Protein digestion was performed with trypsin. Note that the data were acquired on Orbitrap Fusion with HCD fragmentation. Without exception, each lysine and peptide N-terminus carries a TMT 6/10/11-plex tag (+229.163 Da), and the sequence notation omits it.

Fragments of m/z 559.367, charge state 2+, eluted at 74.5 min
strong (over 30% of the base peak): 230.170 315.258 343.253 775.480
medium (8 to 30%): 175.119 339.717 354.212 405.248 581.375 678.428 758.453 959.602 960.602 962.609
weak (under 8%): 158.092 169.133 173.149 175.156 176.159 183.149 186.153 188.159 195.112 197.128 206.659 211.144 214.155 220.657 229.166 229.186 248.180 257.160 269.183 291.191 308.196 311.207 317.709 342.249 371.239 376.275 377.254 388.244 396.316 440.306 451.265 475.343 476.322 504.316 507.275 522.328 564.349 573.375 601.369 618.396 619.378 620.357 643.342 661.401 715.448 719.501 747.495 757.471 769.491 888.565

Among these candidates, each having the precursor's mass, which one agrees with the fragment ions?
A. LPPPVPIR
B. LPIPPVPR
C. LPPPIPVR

C (LPPPIPVR).

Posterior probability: 95%
Peak labels: y1-NH3 (158.092), PV-CO internal (169.133), y1 (175.119), PI-CO internal (183.149), PP internal (195.112), PV internal (197.128), PI internal (211.144), whole tag (230.170), y2-NH3 (257.160), y5^2+ (291.191), PPI internal (308.196), a1 (315.258), y6^2+ (339.717), b1 (343.253), y3-NH3 (354.212), y3 (371.239), y7^2+ (388.244), PPPI internal (405.248), b2 (440.306), PPIPV internal (504.316), y5-NH3 (564.349), y5 (581.375), PPPIPV internal (601.369), y6-NH3 (661.401), y6 (678.428), a5 (719.501), b5 (747.495), y7-NH3 (758.453), y7 (775.480)